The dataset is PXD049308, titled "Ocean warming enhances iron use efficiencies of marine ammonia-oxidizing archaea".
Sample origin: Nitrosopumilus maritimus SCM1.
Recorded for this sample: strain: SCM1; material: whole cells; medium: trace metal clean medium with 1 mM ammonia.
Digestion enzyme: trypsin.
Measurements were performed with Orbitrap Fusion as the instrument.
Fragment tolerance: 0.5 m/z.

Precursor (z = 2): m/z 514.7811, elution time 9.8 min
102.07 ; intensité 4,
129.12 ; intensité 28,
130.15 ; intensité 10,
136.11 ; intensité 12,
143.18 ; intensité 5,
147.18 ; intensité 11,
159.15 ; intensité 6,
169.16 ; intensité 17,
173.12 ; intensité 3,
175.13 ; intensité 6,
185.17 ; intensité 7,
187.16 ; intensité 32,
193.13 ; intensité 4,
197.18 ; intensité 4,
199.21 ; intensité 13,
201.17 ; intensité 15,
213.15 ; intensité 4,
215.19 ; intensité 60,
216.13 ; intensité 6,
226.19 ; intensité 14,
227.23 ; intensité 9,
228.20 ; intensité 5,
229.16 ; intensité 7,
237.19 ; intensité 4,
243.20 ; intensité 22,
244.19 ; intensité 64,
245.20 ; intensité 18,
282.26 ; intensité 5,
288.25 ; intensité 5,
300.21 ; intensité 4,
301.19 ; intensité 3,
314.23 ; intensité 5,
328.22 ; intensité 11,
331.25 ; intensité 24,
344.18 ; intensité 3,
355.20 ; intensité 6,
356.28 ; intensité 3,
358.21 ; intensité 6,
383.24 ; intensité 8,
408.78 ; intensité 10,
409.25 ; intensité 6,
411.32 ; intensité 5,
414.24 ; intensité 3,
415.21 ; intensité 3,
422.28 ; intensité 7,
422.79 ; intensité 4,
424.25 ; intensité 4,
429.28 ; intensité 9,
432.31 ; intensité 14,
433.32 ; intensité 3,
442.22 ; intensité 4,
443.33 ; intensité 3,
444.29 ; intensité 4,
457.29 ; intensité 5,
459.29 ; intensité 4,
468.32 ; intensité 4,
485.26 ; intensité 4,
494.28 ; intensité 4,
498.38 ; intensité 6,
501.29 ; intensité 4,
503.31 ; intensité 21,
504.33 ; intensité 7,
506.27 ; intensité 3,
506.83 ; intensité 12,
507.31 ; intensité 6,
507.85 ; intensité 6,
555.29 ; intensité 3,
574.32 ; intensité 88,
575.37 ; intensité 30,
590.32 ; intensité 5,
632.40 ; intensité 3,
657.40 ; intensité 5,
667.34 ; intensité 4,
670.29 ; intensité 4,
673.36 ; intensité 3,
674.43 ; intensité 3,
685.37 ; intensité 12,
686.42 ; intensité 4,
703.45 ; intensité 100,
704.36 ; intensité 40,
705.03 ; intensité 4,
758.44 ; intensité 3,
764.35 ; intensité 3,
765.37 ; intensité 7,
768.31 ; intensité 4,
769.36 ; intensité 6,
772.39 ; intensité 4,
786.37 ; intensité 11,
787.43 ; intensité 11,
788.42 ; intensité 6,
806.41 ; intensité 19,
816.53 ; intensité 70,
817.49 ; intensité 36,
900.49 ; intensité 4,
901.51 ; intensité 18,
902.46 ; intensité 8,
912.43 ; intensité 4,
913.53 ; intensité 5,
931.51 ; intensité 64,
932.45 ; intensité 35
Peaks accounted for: y1 (147.18), y2 (244.19), y5 (673.36), y6 (786.37), y7 (900.49), b2 (243.20), y1-H2O (129.12), y3-H2O (355.20), y6-NH3 (769.36), a2 (215.19), a3 (328.22), b2-NH3 or y2-H2O (226.19), imm. W (159.15)
Peptide: KNLNWEPK, probability 99%
Modifications: none
Error: +2.5 ppm
Matched intensity: 20%
Bonds covered: 5 of 7
From protein: GDP-mannose 4,6-dehydratase (gmd, A9A1S9)
Protein positions: 294-301
Order not fixed by the main ion series: N4-E6